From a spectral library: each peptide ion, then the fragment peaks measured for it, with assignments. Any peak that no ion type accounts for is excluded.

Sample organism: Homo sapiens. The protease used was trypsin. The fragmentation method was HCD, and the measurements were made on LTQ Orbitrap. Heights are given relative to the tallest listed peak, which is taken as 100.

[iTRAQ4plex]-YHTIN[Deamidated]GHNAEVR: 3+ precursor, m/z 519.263
110.071:100 = imm H
145.108:35 = intact tag
158.092:18 = y1-NH3
167.093:31 = int(GH-CO)
175.119:64 = y1
195.087:20 = int(GH)
257.161:16 = y2-NH3
274.187:90 = y2
403.229:11 = y3
445.233:15 = b2
449.213:14 = y8^2
474.266:43 = y4
513.595:14 = parent-NH3^3
528.268:25 = b3-H2O
571.282:15 = y5-NH3
588.309:81 = y5
616.304:9 = y11-NH3^2
641.357:13 = b4-H2O
725.375:10 = y6
774.392:9 = b5
782.393:15 = y7
897.415:8 = y8
Probability: 0.99

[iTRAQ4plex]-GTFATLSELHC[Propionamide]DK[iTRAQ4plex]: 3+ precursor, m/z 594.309
110.071:38 = imm H
120.081:13 = imm F
145.109:11 = intact tag
174.135:3 = a1
202.131:6 = b1
251.150:11 = int(LH)
274.189:3 = y1-NH3
275.182:4 = a2
285.167:5 = b2-H2O
291.214:100 = y1
303.178:6 = b2
312.112:7 = int(HC[Propionamide])
359.177:22 = y4^2
388.231:3 = y2-H2O
406.243:28 = y2
415.718:3 = y5^2
416.220:3 = y5^2+i
422.251:18 = a3
427.138:2 = int(HC[Propionamide]D)
432.235:3 = b3-H2O
450.246:19 = b3
471.233:3 = y6-H2O^2
493.286:3 = a4
503.273:2 = b4-H2O
521.284:22 = b4
563.263:3 = y3-NH3
580.287:90 = y3
588.304:8 = parent-H2O^3
601.321:4 = b10^2
604.320:41 = b5-H2O
622.331:14 = b5
717.345:27 = y4
717.406:8 = b6-H2O
735.416:7 = b6
745.854:3 = b12^2
804.437:6 = b7-H2O
822.445:3 = b7
830.430:3 = y5
933.478:4 = b8-H2O
951.491:2 = b8
1064.569:3 = b9
Probability: 0.90